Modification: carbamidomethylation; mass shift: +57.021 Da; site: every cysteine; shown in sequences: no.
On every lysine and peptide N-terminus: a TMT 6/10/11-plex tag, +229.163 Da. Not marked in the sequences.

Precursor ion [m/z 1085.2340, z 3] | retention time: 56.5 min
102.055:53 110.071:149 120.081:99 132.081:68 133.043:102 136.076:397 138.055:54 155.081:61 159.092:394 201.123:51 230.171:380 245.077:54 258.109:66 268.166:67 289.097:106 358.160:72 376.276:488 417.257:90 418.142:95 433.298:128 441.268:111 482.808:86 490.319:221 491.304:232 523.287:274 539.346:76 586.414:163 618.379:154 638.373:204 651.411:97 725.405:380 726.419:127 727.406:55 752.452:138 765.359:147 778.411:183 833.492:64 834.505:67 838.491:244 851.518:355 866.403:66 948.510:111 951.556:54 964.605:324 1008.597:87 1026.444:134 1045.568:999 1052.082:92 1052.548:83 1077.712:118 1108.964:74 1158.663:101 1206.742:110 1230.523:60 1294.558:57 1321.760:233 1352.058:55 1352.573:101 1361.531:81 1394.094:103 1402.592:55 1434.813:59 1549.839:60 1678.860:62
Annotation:
mz,ion
102.06,E immonium
133.04,C(cam) immonium
155.08,PG internal
201.12,TV internal
230.17,whole tag
245.08,ED internal
258.11,QE internal
268.17,LPG internal
289.10,CQ internal
358.16,LED internal
376.28,y1
418.14,ECQ internal
433.30,y2
441.27,b2
490.32,y3
523.29,y8++
618.38,y4
651.41,b4
752.45,b5
778.41,y5
834.51,b6-NH3
851.52,b6
948.51,y7
964.61,b7
1045.57,y8
1158.66,y9
1206.74,b9
1321.76,b10
Matches:
1. PNPITVILEDIDECQELPGLCQGGK (prob. 0.99)
PTMs: only the fixed ones
Precursor error: +0.8 ppm
Explained intensity: 54%
Cleavages seen: 15 of 24
Species: Homo sapiens
Stretches of unproven order: P1-N2, P3-I4, L8-E9, I11-E16, G19-L20

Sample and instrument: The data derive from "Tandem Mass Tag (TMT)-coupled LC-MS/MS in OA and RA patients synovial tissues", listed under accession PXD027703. The sample analysed here came from Homo sapiens. Sample details: run type: fraction series; material: synovial tissue; mixed groups: rheumatoid arthritis pools and osteoarthritis pools; extract: high pH reversed-phase peptide fraction. Protease: trypsin. Instrument: Q Exactive, HCD.